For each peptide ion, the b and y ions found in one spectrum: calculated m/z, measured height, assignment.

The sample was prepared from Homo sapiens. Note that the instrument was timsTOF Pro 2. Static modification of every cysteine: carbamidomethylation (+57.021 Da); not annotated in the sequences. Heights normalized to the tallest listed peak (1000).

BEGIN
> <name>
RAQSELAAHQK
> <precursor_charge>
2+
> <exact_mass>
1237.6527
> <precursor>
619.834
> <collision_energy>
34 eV
 m/z (Th) Abundance       Ion
-----------------------------
  412.230       797        y3
  443.236       662        b4
  572.279       406        b5
  685.363       473        b6
  756.400       297        b7
  827.437      1000        b8
  964.496       797        b9
 1082.559       676       y10
END

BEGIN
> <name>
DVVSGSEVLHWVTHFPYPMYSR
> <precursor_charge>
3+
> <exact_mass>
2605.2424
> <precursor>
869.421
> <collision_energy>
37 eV
 m/z (Th) Abundance       Ion
-----------------------------
  215.103       551        b2
  314.171       933        b3
  457.215       955      y7++
  545.257       551        b6
  599.279      1000      y9++
  653.308       663        y5
  773.886       528     b14++
  816.371       506        y6
  847.420       809     b15++
  860.906       921     y13++
  913.424       809        y7
  917.448       652     y14++
 1060.492       360        y8
 1103.531       686     y18++
 1147.047       551     y19++
 1197.551       652        y9
 1298.599       562       y10
 1409.706       393       b13
END

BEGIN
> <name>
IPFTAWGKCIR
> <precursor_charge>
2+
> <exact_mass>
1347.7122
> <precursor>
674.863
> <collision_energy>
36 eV
 m/z (Th) Abundance       Ion
-----------------------------
  211.144       661        b2
  358.213       826        b3
  459.260       459        b4
  530.297      1000        b5
  819.429       807        y6
  890.466       339        y7
  991.514       468        y8
 1138.583       651        y9
END

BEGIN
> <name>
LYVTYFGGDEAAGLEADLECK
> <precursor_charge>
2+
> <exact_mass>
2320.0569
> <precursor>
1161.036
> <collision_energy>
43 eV
 m/z (Th) Abundance       Ion
-----------------------------
  307.143       884        y2
  436.186       464        y3
  664.297       551        y5
  787.403       681        b6
  864.377      1000        y7
 1034.482       797        y9
 1105.519       594       y10
 1145.515       275       b10
 1176.557       870       y11
 1534.669       753       y15
END

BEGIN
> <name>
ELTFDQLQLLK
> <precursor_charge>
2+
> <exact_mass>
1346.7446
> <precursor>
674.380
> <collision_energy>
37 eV
 m/z (Th) Abundance       Ion
-----------------------------
  260.197       302        y2
  373.281       566        y3
  501.340       500        y4
  614.424       613        y5
  742.482       547        y6
  857.509      1000        y7
 1004.578       349        y8
 1105.625       443        y9
END

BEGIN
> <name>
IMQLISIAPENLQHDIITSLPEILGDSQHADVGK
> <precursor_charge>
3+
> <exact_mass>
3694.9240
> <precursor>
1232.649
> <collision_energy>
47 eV
 m/z (Th) Abundance       Ion
-----------------------------
  373.190       838        b3
  418.230       390        y4
  486.274       514        b4
  599.359       524        b5
  626.326       533        y6
  686.391       486        b6
  733.368       533     y14++
  799.475       628        b7
  852.443      1000     b15++
  870.512       267        b8
  940.492       333     y18++
  956.443       457        y9
 1096.607       371       b10
 1116.109       495     b20++
 1449.236       600     y27++
 1451.793       305       b13
 1465.728        95       y14
 1505.778       524     y28++
 1549.294       505     y29++
END

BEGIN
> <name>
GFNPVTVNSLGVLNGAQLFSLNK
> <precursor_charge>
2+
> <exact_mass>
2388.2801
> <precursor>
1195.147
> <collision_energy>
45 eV
 m/z (Th) Abundance       Ion
-----------------------------
  416.193       905        b4
  461.272       107        y4
  515.261       512        b5
  608.340       357        y5
  616.309       750        b6
  715.377       524        b7
  721.424      1000        y6
  829.420       631        b8
  849.483       428        y7
  916.452       369        b9
  920.520       250        y8
  977.541       631        y9
 1029.536       464       b10
 1086.558       464       b11
 1185.626       440       b12
 1204.668       286       y11
 1303.737       524       y12
 1360.758       464       y13
 1412.753       238       b14
 1560.874       702       y15
END

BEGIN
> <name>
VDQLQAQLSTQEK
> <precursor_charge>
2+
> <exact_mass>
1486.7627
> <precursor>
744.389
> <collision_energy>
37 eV
 m/z (Th) Abundance       Ion
-----------------------------
  276.155       574        y2
  343.161      1000        b3
  505.262       382        y4
  584.304       368        b5
  592.294       632        y5
  655.341        74        b6
  705.378        81        y6
  783.400       213        b7
  833.436       382        y7
  904.473       368        y8
 1032.532       184        y9
 1145.616        96       y10
 1388.702       110       y12
END

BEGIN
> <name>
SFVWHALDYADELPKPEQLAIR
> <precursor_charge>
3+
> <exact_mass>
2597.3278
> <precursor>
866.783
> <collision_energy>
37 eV
 m/z (Th) Abundance       Ion
-----------------------------
  526.317       464      y9++
  647.380      1000     y11++
  657.314       488        b5
  728.352       643        b6
  821.944       786     y14++
  826.478       548        y7
  841.436       131        b7
  879.457       607     y15++
  999.983       619     b17++
 1040.047       524     y18++
 1051.626       583        y9
 1547.717       464       b13
END

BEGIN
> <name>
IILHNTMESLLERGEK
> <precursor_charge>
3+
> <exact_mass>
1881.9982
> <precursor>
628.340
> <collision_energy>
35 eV
 m/z (Th) Abundance       Ion
-----------------------------
  466.264       302      y8++
  477.318       247        b4
  489.278       181        y4
  520.266       313      b9++
  591.361       297        b5
  618.321       472        y5
  646.829       445     y11++
  692.409       439        b6
  703.851      1000     y12++
  731.405       522        y6
  772.380       747     y13++
  804.432       286     b14++
  823.449       566        b7
  828.922       390     y14++
  844.489       181        y7
  885.464       363     y15++
  931.521       517        y8
  952.492       264        b8
 1039.524       280        b9
 1060.563       181        y9
 1191.604       291       y10
END

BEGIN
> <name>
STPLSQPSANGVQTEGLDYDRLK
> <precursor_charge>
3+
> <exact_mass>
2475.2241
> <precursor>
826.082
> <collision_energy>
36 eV
 m/z (Th) Abundance       Ion
-----------------------------
  286.140      1000        b3
  399.224       709        b4
  416.298       538        y3
  486.256       361        b5
  554.785       411      y9++
  614.314       222        b6
  694.388       139        y5
  711.367       234        b7
  798.399       500        b8
  883.439       449     y16++
  931.966       525     y17++
  979.521        82        y8
  995.995       665     y18++
 1039.511       399     y19++
 1040.501       532       b11
 1096.053       367     y20++
 1108.563       342        y9
 1144.579       342     y21++
 1209.611       304       y10
 1267.628       247       b13
 1337.670       158       y11
END

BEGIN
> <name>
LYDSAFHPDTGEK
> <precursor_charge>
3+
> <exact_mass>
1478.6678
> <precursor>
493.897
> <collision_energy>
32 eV
 m/z (Th) Abundance       Ion
-----------------------------
  434.225      1000        y4
  501.238       598      y9++
  544.754       845     y10++
  602.267       639     y11++
  646.304       474        y6
  783.363       577        y7
END

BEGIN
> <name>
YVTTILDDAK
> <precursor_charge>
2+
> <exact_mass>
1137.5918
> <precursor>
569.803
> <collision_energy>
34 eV
 m/z (Th) Abundance       Ion
-----------------------------
  263.139       873        b2
  333.177       972        y3
  448.204       972        y4
  561.288       859        y5
  674.372       296        y6
  775.420       732        y7
  876.467      1000        y8
  975.536       155        y9
END

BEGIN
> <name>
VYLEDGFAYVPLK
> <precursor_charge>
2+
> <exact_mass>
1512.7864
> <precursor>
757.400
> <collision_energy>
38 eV
 m/z (Th) Abundance       Ion
-----------------------------
  260.197       494        y2
  263.139      1000        b2
  357.250       880        y3
  376.223       247        b3
  456.318       626        y4
  505.266       532        b4
  619.381       588        y5
  620.293       114        b5
  677.314       652        b6
  690.419       443        y6
  837.487       310        y7
  894.508       386        y8
  895.420       487        b8
 1009.535       133        y9
 1058.483        63        b9
 1138.578       215       y10
 1251.662       588       y11
END